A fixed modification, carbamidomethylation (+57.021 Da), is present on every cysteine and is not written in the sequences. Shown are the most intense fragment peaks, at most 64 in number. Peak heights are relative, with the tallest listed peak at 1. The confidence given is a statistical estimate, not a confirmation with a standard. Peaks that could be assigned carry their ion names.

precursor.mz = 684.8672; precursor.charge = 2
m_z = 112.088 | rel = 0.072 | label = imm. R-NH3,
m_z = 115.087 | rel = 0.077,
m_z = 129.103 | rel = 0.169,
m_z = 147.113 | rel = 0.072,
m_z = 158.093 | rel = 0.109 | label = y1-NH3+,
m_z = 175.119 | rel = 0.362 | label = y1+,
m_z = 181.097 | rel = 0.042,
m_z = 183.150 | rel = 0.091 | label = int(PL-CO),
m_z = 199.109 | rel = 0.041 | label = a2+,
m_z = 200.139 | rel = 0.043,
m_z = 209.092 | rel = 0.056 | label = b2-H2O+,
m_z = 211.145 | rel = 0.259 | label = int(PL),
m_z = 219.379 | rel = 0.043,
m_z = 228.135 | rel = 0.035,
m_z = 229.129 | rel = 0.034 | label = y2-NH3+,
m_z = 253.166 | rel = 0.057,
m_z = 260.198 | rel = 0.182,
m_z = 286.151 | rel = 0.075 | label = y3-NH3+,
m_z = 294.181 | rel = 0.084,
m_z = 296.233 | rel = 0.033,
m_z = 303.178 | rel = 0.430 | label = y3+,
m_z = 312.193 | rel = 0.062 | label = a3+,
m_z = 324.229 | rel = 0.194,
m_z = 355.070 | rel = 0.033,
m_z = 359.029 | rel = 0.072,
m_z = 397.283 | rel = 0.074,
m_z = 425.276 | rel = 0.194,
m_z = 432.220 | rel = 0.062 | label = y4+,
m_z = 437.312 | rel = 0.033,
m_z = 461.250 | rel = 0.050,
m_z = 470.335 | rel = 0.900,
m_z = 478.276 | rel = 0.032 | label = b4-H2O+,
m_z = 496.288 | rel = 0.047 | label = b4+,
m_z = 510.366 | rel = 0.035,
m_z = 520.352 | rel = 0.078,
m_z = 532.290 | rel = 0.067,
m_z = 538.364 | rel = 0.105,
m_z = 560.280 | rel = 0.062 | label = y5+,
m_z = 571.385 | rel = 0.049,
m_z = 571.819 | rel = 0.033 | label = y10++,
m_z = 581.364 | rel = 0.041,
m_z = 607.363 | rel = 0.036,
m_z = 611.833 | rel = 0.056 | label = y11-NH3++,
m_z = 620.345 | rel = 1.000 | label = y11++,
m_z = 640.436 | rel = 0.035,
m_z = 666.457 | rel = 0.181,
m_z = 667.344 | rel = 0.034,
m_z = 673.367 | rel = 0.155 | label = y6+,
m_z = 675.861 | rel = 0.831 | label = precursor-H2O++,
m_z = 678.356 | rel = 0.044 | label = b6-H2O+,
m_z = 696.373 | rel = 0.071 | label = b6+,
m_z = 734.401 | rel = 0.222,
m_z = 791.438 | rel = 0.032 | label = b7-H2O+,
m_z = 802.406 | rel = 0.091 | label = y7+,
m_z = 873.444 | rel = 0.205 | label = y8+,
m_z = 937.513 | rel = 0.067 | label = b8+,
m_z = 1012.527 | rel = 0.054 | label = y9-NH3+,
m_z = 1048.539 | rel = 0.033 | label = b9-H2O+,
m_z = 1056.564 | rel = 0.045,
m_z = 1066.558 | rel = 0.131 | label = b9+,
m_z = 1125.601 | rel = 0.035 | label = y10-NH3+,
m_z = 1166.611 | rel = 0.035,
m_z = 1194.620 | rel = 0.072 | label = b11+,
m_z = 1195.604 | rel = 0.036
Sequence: EPLRAELQEGAR (confidence 99%)
Calculated monoisotopic mass: 1367.7157 Da | Precursor mass error: +3.0 ppm | Share of listed intensity explained: 58% | Cleavages seen: 9 of 11 | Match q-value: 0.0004 | Species: Homo sapiens | Cleavage: one end was not made by the enzyme | Stretches of unproven order: L3-R4, G10-A11

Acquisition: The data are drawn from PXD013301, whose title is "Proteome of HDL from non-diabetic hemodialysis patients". Sample organism: Homo sapiens. The study characterises the protein composition of HDL particles isolated from plasma of non-diabetic hemodialysis patients and compares it with HDL from healthy potential kidney donors. Label-free quantification identifies HDL proteins that are more or less abundant in hemodialysis patients. Recorded for this sample: material: HDL from plasma; clinical group: hemodialysis, non-diabetic. Peptides were generated by digestion with trypsin. The mass spectrometer was Q Exactive.